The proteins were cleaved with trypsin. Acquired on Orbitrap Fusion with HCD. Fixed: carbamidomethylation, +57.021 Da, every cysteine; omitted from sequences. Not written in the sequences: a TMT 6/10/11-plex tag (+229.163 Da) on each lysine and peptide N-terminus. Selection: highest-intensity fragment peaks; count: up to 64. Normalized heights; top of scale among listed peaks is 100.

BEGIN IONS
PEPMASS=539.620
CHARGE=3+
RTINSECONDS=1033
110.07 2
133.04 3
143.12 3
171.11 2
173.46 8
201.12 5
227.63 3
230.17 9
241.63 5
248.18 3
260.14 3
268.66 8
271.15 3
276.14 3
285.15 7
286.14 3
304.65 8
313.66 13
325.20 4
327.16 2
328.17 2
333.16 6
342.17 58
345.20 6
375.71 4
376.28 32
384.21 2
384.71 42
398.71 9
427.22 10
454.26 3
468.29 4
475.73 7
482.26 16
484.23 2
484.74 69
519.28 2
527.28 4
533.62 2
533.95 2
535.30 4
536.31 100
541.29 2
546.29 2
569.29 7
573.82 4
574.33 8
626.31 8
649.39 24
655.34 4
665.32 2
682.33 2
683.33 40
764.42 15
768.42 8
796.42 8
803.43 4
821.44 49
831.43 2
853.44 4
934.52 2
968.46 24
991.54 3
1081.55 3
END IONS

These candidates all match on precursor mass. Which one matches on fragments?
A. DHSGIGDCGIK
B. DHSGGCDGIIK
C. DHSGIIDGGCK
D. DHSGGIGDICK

D
Matched fragment ions of the b and y series: 12 for A, 12 for B, 13 for C and 25 for D.

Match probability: 99%
Marked peaks:
- y1, 376.28
- y2, 536.31
- y2²⁺, 268.66
- y3, 649.39
- y3²⁺, 325.20
- y4, 764.42
- y5, 821.44
- y6, 934.52
- y7, 991.54
- b1, 345.20
- b2, 482.26
- b2²⁺, 241.63
- b3, 569.29
- b3²⁺, 285.15
- b4, 626.31
- b4²⁺, 313.66
- b5, 683.33
- b5²⁺, 342.17
- b6, 796.42
- b6²⁺, 398.71
- b7, 853.44
- b7²⁺, 427.22
- b8, 968.46
- b8²⁺, 484.74
- b9, 1081.55
- y2-NH3, 519.28
- y2-NH3²⁺, 260.14
- y5-H2O, 803.43
- b3-H2O²⁺, 276.14
- b4-H2O²⁺, 304.65
- b5-H2O, 665.32
- b5-H2O²⁺, 333.16
- b8-H2O²⁺, 475.73
- a2, 454.26
- a5, 655.34
- a6, 768.42
- p-H2O³⁺, 533.62
- int(GI-CO), 143.12
- int(GI), 171.11
- int(IGD), 286.14
- Imm-H, 110.07
- Imm-C(cam), 133.04
- whole tag, 230.17
- p-H2O³⁺ 13C, 533.95